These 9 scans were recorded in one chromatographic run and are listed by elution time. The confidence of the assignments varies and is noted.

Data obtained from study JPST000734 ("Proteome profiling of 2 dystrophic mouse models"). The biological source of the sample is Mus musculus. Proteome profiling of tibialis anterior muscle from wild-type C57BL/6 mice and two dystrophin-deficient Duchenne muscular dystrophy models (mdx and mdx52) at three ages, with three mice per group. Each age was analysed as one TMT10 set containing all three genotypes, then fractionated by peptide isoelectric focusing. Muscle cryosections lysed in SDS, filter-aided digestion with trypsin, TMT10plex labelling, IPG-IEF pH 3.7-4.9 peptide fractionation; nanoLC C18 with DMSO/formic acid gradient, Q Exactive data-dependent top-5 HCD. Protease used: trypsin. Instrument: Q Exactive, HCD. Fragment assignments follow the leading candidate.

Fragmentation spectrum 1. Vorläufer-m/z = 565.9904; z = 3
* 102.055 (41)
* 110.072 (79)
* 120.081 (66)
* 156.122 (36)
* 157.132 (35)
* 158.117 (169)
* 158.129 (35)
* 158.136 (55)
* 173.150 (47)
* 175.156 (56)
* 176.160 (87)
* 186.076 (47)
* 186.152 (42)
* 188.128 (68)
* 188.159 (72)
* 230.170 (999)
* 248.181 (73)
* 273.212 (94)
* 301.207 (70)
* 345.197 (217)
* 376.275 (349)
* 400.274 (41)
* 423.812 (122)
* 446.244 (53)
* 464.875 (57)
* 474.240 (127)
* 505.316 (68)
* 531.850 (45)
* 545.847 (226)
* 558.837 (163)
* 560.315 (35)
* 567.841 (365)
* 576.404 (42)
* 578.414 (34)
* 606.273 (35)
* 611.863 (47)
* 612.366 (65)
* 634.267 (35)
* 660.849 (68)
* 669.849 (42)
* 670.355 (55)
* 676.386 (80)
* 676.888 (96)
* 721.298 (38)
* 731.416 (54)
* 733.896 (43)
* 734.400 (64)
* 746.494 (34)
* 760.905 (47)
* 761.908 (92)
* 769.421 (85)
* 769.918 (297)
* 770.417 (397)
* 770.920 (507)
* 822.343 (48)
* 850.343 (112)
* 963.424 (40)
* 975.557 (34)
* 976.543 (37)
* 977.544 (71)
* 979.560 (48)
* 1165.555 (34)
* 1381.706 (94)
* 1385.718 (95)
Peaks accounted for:
- 376.28: y1 +K[TMT6plex]
- 423.81: y3²⁺ +LK[TMT6plex]
- 531.85: y5²⁺ +SE
- 611.86: y6²⁺ +C[Carbamidomethyl]
- 676.39: y7²⁺ +E
- 345.20: b1 +[TMT6plex]-D
- 474.24: b2 +E
- 634.27: b3 +C[Carbamidomethyl]
- 721.30: b4 +S
- 850.34: b5 +E
- 963.42: b6 +L
- 660.85: b7²⁺ +K[TMT6plex]
- 446.24: a2
- 606.27: a3
- 560.32: precursor-NH3³⁺
- 102.06: imm E
- 230.17: intact tag
- 612.37: y6²⁺ M+1
- 676.89: y7²⁺ M+1
Peptide call: [TMT6plex]-DEC[Carbamidomethyl]SELK[TMT6plex]K[TMT6plex]
Estimated confidence: near certain, 99%

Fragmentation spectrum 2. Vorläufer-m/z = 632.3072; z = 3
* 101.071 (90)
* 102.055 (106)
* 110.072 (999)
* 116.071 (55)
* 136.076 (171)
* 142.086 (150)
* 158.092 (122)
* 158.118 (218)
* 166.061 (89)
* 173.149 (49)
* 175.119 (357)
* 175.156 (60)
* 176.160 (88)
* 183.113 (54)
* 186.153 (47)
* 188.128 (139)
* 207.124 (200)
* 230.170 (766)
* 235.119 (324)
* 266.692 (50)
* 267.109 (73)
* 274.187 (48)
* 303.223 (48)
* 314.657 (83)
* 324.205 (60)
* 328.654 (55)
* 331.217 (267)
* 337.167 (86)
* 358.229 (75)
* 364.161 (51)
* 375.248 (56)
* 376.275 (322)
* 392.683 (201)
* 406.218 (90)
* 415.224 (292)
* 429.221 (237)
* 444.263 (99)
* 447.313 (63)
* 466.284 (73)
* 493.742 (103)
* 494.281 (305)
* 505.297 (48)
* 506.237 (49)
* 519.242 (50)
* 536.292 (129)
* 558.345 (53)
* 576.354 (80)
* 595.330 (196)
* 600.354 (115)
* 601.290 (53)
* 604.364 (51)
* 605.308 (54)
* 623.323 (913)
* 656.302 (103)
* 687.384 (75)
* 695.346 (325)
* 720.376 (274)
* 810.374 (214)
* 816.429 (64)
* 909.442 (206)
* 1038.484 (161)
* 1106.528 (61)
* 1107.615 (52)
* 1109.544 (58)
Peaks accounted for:
- 175.12: y1 +R
- 695.35: y6
- 810.37: y7 +D
- 909.44: y8 +V
- 1038.48: y9 +E
- 331.22: b1 +[TMT6plex]-T
- 494.28: b2 +Y
- 623.32: b3 +E
- 720.38: b4 +P
- 429.22: b5²⁺ +H
- 493.74: b6²⁺ +E
- 158.09: y1-NH3
- 506.24: y4-NH3
- 605.31: b3-H2O
- 303.22: a1
- 466.28: a2
- 595.33: a3
- 207.12: int. PH-CO
- 235.12: int. PH
- 267.11: int. HE
- 364.16: int. EPH
- 101.07: imm Q
- 102.06: imm E
- 110.07: imm H
- 136.08: imm Y
- 230.17: intact tag
Peptide call: [TMT6plex]-TYEPHEVDATQGYR
Estimated confidence: near certain, 99%
Protein match: Glycogen [starch] synthase, muscle (Gys1, Q9Z1E4)
Residues: 622-635
Protein's organism: Mus musculus

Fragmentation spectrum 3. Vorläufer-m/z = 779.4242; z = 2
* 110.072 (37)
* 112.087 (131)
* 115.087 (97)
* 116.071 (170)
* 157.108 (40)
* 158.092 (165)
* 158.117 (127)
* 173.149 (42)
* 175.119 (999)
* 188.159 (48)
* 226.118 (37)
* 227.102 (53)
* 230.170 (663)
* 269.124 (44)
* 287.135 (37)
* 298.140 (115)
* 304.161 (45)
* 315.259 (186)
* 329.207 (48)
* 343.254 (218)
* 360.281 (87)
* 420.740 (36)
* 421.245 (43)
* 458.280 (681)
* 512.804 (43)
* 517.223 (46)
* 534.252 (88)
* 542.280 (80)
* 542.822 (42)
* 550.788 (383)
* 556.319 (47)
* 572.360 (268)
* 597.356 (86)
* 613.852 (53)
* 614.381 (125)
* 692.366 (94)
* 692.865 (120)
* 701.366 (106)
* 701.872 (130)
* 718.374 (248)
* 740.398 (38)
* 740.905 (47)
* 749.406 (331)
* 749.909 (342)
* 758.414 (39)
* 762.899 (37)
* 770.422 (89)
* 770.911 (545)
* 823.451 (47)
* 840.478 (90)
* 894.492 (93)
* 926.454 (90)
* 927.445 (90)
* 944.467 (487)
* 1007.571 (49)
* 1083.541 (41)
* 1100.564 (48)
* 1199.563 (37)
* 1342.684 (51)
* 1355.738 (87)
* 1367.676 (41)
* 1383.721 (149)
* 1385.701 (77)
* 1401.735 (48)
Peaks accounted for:
- 175.12: y1 +R
- 304.16: y2 +E
- 534.25: y4 +SE[Methyl]
- 718.37: y6 +AI
- 944.47: y8 +PE
- 1100.56: y9 +R
- 550.79: y9²⁺
- 343.25: b1 +[TMT6plex]-I
- 458.28: b2 +D
- 614.38: b3 +R
- 840.48: b5 +PE
- 420.74: b5²⁺
- 512.80: b7²⁺ +AI
- 556.32: b8²⁺ +S
- 1383.72: b10 +E[Methyl]E
- 692.37: b10²⁺
- 157.11: y1-H2O
- 158.09: y1-NH3
- 287.14: y2-NH3
- 517.22: y4-NH3
- 926.45: y8-H2O
- 927.45: y8-NH3
- 1083.54: y9-NH3
- 542.28: y9-NH3²⁺
- 597.36: b3-NH3
- 823.45: b5-NH3
- 894.49: b6-NH3
- 1007.57: b7-NH3
- 315.26: a1
- 1355.74: a10
- 770.42: precursor-H2O²⁺
- 770.91: precursor-NH3²⁺
- 227.10: int. PE
- 298.14: int. PEA
- 112.09: imm R-NH3
- 230.17: intact tag
- 692.87: b10²⁺ M+1
Peptide call: [TMT6plex]-IDRPEAISE[Methyl]ER
Estimated confidence: very likely, 90%
Protein match: Small COPII coat GTPase SAR1B (Sar1b, Q9CQC9)
Residues: 136-146
Protein's organism: Mus musculus

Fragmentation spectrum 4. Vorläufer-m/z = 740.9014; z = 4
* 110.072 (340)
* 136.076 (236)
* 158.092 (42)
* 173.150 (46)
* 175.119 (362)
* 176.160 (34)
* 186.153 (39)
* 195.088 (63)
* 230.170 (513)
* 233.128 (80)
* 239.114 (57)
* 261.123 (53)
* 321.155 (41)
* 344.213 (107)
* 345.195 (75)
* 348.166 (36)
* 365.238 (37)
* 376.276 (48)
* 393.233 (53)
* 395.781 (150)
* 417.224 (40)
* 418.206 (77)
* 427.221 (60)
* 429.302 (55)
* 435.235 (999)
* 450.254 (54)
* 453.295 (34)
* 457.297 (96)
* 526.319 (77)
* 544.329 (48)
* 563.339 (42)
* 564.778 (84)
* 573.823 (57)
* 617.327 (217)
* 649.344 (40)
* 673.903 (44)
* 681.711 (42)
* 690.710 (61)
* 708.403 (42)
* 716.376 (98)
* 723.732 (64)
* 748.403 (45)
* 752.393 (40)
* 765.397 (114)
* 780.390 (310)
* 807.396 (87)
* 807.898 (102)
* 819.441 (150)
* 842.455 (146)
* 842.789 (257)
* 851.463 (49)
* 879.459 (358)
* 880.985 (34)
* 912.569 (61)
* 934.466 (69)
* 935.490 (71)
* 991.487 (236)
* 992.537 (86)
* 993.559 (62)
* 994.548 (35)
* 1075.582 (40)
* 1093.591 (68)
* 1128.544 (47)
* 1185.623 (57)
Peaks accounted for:
- 175.12: y1 +R
- 435.24: y3 +PY
- 673.90: y9²⁺
- 393.23: b1 +[TMT6plex]-Y
- 450.25: b2 +G
- 563.34: b3 +I
- 765.40: b5 +SD
- 807.40: b10²⁺
- 690.71: b12³⁺ +K[TMT6plex]V
- 723.73: b13³⁺ +V
- 842.46: b16³⁺ +IQD
- 158.09: y1-NH3
- 321.16: y2-NH3
- 417.22: y3-H2O
- 418.21: y3-NH3
- 365.24: a1
- 136.08: imm Y
- 230.17: intact tag
- 807.90: b10²⁺ M+1
- 842.79: b16³⁺ M+1
Peptide call: [TMT6plex]-YGISDEC[Carbamidomethyl]K[TMT6plex]SDK[TMT6plex]VVIQDPYR as its M+1 isotope
Estimated confidence: near certain, 99%
Protein match: Titin (Ttn, A2ASS6)
Residues: 17368-17386
Protein's organism: Mus musculus

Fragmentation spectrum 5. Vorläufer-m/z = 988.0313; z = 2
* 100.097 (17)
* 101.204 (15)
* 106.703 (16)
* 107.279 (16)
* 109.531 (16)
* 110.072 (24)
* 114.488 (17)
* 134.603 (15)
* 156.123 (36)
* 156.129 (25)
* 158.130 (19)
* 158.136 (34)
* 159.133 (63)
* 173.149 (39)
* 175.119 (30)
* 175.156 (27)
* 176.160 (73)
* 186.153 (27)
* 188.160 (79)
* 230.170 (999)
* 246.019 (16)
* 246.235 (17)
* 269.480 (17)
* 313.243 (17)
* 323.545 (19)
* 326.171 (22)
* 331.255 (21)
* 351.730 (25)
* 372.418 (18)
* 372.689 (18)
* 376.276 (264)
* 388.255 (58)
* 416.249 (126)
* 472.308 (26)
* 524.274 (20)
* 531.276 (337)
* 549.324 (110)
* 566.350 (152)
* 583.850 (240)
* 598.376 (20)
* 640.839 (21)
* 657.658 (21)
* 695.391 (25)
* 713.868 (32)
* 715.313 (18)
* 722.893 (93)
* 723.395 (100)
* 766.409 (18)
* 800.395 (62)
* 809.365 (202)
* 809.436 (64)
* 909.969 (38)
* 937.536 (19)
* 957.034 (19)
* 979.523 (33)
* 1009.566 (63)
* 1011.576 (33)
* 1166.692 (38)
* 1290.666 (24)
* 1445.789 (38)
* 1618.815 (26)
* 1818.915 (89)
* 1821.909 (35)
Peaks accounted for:
- 376.28: y1 +K[TMT6plex]
- 566.35: y2 +W[Trp->Kynurenin]
- 695.39: y3 +E
- 809.44: y4 +N
- 1166.69: y5 +K[TMT6plex]
- 583.85: y5²⁺
- 722.89: y7²⁺ +YD
- 416.25: b1 +[TMT6plex]-W
- 531.28: b2 +D
- 809.37: b4 +YD
- 640.84: b6²⁺ +K[TMT6plex]N
- 800.40: b8²⁺ +EW[Trp->Kynurenin]
- 549.32: y2-NH3
- 388.26: a1
- 979.52: precursor-NH3²⁺
- 472.31: int. K[TMT6plex]N
- 230.17: intact tag
- 723.40: y7²⁺ M+1
Peptide call: [TMT6plex]-WDYDK[TMT6plex]NEW[Trp->Kynurenin]K[TMT6plex]
Estimated confidence: very likely, 90%
Protein match: Cytochrome c oxidase subunit 4 isoform 1, mitochondrial (Cox4i1, P19783)
Residues: 160-168
Protein's organism: Mus musculus

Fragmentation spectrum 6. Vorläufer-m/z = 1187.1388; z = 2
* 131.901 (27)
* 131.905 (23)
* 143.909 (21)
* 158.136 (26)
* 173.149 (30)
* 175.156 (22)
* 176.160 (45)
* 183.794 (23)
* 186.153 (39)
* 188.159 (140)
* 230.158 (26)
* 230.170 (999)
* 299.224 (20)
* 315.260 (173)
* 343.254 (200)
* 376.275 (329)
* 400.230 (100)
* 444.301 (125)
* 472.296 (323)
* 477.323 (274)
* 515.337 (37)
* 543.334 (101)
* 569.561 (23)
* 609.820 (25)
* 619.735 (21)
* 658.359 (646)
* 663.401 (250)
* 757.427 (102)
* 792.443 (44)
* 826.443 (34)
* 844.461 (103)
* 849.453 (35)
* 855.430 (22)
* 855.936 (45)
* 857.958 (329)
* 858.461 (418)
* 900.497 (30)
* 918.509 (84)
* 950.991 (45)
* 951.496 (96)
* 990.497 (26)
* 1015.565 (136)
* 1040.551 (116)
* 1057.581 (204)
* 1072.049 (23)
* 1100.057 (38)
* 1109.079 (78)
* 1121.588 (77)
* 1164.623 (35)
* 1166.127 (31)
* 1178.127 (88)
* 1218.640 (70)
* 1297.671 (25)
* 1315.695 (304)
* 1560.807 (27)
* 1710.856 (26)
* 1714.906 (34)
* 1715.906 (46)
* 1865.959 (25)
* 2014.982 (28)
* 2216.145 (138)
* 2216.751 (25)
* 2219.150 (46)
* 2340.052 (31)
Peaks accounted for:
- 376.28: y1 +K[TMT6plex]
- 477.32: y2 +T
- 663.40: y3 +W
- 792.44: y4 +E
- 1121.59: y7 +PTM
- 1218.64: y8 +P
- 609.82: y8²⁺
- 1315.70: y9 +P
- 1714.91: y13
- 857.96: y13²⁺
- 950.99: y15²⁺ +AD
- 343.25: b1 +[TMT6plex]-L
- 472.30: b2 +E
- 543.33: b3 +A
- 658.36: b4 +D
- 757.43: b5 +V
- 844.46: b6 +S
- 1057.58: b8 +GR
- 855.43: b14²⁺
- 1297.67: y9-H2O
- 849.45: y13-NH3²⁺
- 826.44: b6-H2O
- 1040.55: b8-NH3
- 990.50: b16-NH3²⁺
- 315.26: a1
- 444.30: a2
- 515.34: a3
- 1178.13: precursor-NH3²⁺
- 400.23: int. VSGR
- 230.17: intact tag
- 855.94: b14²⁺ M+1
- 858.46: y13²⁺ M+1
- 951.50: y15²⁺ M+1
- 1715.91: y13 M+1
Peptide call: [TMT6plex]-LEADVSGRPPPTMEWTK[TMT6plex] as its M+1 isotope
Estimated confidence: near certain, 99%
Protein match: Titin (Ttn, A2ASS6)
Residues: 23270-23286
Protein's organism: Mus musculus

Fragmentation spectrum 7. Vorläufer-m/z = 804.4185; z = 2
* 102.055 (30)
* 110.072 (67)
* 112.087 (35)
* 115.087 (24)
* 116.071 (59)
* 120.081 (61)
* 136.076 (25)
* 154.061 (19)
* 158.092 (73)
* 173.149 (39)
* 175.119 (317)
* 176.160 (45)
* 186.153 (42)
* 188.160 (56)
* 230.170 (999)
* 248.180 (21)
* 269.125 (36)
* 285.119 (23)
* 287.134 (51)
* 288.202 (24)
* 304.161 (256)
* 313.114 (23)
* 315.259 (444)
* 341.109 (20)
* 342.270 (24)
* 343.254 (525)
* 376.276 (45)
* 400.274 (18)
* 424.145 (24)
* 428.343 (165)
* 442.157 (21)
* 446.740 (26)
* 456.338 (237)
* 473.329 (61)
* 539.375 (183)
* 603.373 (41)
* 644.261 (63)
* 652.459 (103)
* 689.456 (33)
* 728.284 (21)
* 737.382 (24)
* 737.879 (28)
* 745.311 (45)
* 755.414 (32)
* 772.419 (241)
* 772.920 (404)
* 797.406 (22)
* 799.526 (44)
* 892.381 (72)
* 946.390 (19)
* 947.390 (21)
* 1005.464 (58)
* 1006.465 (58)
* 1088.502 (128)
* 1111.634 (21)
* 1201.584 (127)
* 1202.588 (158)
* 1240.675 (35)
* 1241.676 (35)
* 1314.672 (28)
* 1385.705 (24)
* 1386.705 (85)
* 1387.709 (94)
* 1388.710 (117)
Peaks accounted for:
- 175.12: y1 +R
- 304.16: y2 +E
- 644.26: y6
- 745.31: y7 +T
- 892.38: y8 +F
- 1005.46: y9 +L
- 343.25: b1 +[TMT6plex]-I
- 456.34: b2 +I
- 603.37: b3 +M[Oxidation]
- 158.09: y1-NH3
- 287.13: y2-NH3
- 728.28: y7-NH3
- 1088.50: y10-CH4SO
- 1201.58: y11-CH4SO
- 539.38: b3-CH4SO
- 652.46: b4-CH4SO
- 799.53: b5-CH4SO
- 1111.63: b9-CH4SO
- 1240.68: b10-CH4SO
- 315.26: a1
- 428.34: a2
- 772.42: precursor-CH4SO²⁺
- 313.11: int. TD[Dehydrated]GG
- 341.11: int. D[Dehydrated]GGE
- 102.06: imm E
- 112.09: imm R-NH3
- 120.08: imm F
- 230.17: intact tag
- 772.92: precursor-CH4SO²⁺ M+1
- 1006.47: y9 M+1
- 1202.59: y11-CH4SO M+1
- 1241.68: b10-CH4SO M+1
Peptide call: [TMT6plex]-IIM[Oxidation]LFTD[Dehydrated]GGEER
Estimated confidence: likely, 75%
Other possibilities: [TMT6plex]-IIM[Oxidation]LFTDGGE[Dehydrated]ER (long shot, 10%); other (long shot, 15%)
The site of the modification is ambiguous.
Protein match: Voltage-dependent calcium channel subunit alpha-2/delta-1 (Cacna2d1, O08532)
Residues: 357-368
Protein's organism: Mus musculus

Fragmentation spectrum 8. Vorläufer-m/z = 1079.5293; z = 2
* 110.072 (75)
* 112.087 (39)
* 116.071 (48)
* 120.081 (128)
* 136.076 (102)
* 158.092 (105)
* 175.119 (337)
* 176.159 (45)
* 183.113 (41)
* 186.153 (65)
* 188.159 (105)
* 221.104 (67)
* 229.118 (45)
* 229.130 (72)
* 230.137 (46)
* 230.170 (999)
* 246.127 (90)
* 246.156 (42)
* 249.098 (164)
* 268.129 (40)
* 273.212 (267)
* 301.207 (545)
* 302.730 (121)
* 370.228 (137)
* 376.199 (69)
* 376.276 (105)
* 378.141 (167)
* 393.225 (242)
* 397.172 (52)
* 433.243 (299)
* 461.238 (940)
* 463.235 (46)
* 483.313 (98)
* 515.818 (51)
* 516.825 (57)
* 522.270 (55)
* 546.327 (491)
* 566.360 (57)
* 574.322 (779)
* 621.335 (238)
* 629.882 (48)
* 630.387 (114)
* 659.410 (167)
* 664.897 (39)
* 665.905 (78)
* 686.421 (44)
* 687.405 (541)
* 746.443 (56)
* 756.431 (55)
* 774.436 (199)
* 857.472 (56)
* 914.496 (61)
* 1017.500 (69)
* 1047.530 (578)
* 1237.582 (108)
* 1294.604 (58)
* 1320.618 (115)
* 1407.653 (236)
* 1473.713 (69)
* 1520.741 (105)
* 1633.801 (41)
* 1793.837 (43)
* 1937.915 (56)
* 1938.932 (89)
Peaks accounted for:
- 175.12: y1 +R
- 246.16: y2 +A
- 393.23: y3 +F
- 522.27: y4 +E
- 621.34: y5 +V
- 1017.50: y9
- 1237.58: y11 +GY
- 301.21: b1 +[TMT6plex]-A
- 461.24: b2 +C[Carbamidomethyl]
- 574.32: b3 +L
- 687.41: b4 +I
- 774.44: b5 +S
- 158.09: y1-NH3
- 229.13: y2-NH3
- 376.20: y3-NH3
- 1320.62: y12-CH4SO
- 1407.65: y13-CH4SO
- 1520.74: y14-CH4SO
- 756.43: b5-H2O
- 857.47: b6-CH4SO
- 914.50: b7-CH4SO
- 273.21: a1
- 433.24: a2
- 546.33: a3
- 659.41: a4
- 746.44: a5
- 1047.53: precursor-CH4SO²⁺
- 229.12: int. EV
- 268.13: int. D[Dehydrated]LG
- 397.17: int. D[Dehydrated]LGE
- 112.09: imm R-NH3
- 120.08: imm F
- 136.08: imm Y
- 230.17: intact tag
Peptide call: [TMT6plex]-AC[Carbamidomethyl]LISM[Oxidation]GYD[Dehydrated]LGEVEFAR
Estimated confidence: likely, 75%
Other possibilities: [TMT6plex]-AC[Carbamidomethyl]LISM[Oxidation]GYDLGE[Dehydrated]VEFAR (long shot, 10%); other (long shot, 15%)
The site of the modification is ambiguous.
Protein match: Alpha-actinin-3 (Actn3, O88990)
Residues: 786-802
Protein's organism: Mus musculus

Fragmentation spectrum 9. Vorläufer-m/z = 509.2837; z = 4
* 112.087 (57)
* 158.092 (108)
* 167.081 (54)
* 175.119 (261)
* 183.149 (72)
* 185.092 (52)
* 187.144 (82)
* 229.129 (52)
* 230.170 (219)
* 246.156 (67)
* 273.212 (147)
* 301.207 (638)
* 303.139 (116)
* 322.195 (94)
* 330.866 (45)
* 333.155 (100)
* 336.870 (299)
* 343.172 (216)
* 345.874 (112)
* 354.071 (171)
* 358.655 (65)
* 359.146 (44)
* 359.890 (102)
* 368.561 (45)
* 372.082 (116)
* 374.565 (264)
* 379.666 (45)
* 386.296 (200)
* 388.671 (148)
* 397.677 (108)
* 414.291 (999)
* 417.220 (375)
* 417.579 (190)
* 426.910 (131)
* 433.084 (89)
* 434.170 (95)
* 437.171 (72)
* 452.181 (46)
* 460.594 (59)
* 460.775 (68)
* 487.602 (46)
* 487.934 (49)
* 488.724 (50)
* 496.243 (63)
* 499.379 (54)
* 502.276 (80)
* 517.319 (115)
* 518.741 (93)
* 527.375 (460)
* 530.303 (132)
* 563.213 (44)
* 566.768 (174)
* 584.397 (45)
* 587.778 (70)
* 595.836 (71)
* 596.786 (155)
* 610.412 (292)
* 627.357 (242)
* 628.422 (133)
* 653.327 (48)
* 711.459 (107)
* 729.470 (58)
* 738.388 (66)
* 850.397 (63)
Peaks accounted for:
- 175.12: y1 +R
- 246.16: y2 +A
- 417.22: y4 +GN
- 530.30: y5 +L
- 627.36: y6 +P
- 397.68: y7²⁺ +E[Cation:Ca]
- 518.74: y9²⁺ +LE
- 596.79: y11²⁺ +GV
- 653.33: y12²⁺ +I
- 301.21: b1 +[TMT6plex]-A
- 414.29: b2 +I
- 527.38: b3 +L
- 628.42: b4 +T
- 729.47: b5 +T
- 158.09: y1-NH3
- 229.13: y2-NH3
- 343.17: y3-NH3
- 388.67: y7-H2O²⁺
- 587.78: y11-H2O²⁺
- 610.41: b4-H2O
- 711.46: b5-H2O
- 273.21: a1
- 386.30: a2
- 499.38: a3
- 112.09: imm R-NH3
- 230.17: intact tag
Peptide call: [TMT6plex]-AILTTIGVLEEPLGNAR plus a calcium ion in place of two protons (+37.947 Da), site not determined
Estimated confidence: very likely, 90%
Protein match: Serine/threonine-protein phosphatase 6 regulatory subunit 2 (Ppp6r2, Q8R3Q2)
Residues: 327-343
Protein's organism: Mus musculus